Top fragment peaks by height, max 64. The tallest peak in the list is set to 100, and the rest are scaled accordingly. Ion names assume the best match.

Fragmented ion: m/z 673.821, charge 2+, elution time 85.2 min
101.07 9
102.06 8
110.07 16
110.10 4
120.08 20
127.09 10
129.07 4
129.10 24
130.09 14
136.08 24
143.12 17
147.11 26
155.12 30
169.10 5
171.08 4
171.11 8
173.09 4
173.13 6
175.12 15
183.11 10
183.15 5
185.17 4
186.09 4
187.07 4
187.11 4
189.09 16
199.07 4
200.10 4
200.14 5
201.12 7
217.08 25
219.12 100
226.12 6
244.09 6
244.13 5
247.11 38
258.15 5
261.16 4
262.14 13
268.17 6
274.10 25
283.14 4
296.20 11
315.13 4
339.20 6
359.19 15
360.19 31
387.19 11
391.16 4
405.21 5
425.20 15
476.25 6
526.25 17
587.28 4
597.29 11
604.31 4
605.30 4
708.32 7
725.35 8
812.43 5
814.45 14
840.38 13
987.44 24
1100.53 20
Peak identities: y_1 147.11 | y_2 262.14 | y_3 425.20 | y_4 526.25 | y_5 597.29 | y_6 725.35 | y_7 840.38 | y_8 987.44 | y_9 1100.53 | b_2 247.11 | b_3 360.19 | y_1-H2O 129.10 | y_1-NH3 130.09 | y_2-H2O 244.13 | y_6-NH3 708.32 | b_2-CH4SO 183.11 | b_3-CH4SO 296.20 | a_2 219.12 | AT internal 173.09 | QA internal 200.10 | DQ internal 244.09 | LF internal 261.16 | DQA internal 315.13 | FDQ internal 391.16 | imm. Q 101.07 | imm. F 120.08 | imm. Y 136.08
Possible identities:
* M[Oxidation]VLFDQATYDK | almost certain
Modifications: oxidation on M1
Calculated mass: 1345.6224 Da
Explained intensity: 59%
Backbone bonds with an ion: 9 of 10
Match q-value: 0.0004
From protein: Small ribosomal subunit protein eS25 (rps-25, P52821)
Taxon: Caenorhabditis elegans
Measured neutral mass: 1345.627 Da
Cleavage: one end was not made by the enzyme

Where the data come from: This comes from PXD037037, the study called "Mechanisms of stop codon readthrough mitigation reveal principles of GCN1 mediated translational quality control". Species listed for the study: Caenorhabditis elegans and Homo sapiens. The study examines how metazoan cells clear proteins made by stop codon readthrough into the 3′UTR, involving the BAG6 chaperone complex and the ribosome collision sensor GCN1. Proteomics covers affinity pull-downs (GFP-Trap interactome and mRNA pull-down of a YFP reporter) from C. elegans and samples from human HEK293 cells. Enzyme used for proteolysis: trypsin. Instrument and fragmentation method: Q Exactive HF, HCD.